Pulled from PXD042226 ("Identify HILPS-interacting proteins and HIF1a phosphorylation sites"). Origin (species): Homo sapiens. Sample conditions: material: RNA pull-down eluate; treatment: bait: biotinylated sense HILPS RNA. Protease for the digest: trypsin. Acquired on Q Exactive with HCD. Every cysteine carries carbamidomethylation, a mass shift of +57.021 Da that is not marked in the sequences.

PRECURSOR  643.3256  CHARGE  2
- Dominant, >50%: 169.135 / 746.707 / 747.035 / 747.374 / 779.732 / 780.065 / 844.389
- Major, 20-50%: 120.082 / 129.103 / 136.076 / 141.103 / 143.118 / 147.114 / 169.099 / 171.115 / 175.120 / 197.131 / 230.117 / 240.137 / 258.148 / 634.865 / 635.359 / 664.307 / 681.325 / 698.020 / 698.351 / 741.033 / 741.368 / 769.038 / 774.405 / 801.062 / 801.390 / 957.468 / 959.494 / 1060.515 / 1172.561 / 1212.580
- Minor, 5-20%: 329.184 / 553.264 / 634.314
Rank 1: LGSALYQENYK - 99%
Monoisotopic mass: 1284.6350 Da | Mass error: +1.3 ppm | Share of listed intensity explained: 34% | From protein: Methylcrotonoyl-CoA carboxylase beta chain, mitochondrial (MCCC2, Q9HCC0) | Location: 37-47 | Protein's organism: Homo sapiens | Precursor neutral mass: 1284.637 Da | Peptide ends: one end was not made by the enzyme | Order taken from the database: E8-Y10
Fragment annotation:
147.114: y1 +K
553.264: y4 +ENY
681.325: y5 +Q
844.389: y6 +Y
957.468: y7 +L
1172.561: y10 +GSA
171.115: b2 +LG
258.148: b3 +S
329.184: b4 +A
129.103: y1-H2O
664.307: y5-NH3
240.137: b3-H2O
143.118: a2
634.314: p-H2O^2+
136.076: immonium Y